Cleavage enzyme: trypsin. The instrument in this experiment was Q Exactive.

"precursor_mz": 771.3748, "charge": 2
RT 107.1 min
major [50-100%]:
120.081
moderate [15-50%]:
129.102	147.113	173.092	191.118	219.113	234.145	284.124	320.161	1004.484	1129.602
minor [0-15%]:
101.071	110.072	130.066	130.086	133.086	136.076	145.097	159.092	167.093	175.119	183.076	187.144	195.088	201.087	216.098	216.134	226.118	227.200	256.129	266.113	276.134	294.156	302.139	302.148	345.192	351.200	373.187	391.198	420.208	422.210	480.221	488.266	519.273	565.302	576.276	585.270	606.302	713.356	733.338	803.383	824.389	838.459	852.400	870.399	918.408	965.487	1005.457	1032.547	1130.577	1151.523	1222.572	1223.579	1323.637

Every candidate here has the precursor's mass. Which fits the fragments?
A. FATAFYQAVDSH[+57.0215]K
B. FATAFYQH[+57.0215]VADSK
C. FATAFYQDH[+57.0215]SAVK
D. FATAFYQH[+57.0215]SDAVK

B, peptide FATAFYQH[+57.0215]VADSK.

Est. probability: 0.90
Matched peaks: 147.113 [y1], 234.145 [y2], 420.208 [y4], 519.273 [y5], 713.356 [y6], 1004.484 [y8], 576.276 [y9++], 1222.572 [y10], 1323.637 [y11], 219.113 [b2], 320.161 [b3], 391.198 [b4], 129.102 [y1-H2O], 130.086 [y1-NH3], 216.134 [y2-H2O], 824.389 [y7-NH3], 302.148 [b3-H2O], 373.187 [b4-H2O], 1005.457 [b8-H2O], 191.118 [a2], 145.097 [AT-CO internal], 173.092 [AT internal], 294.156 [H[+57.0215]V internal], 480.221 [H[+57.0215]VAD internal], 101.071 [imm. Q], 110.072 [imm. H], 120.081 [imm. F], 136.076 [imm. Y], 1223.579 [y10 iso1]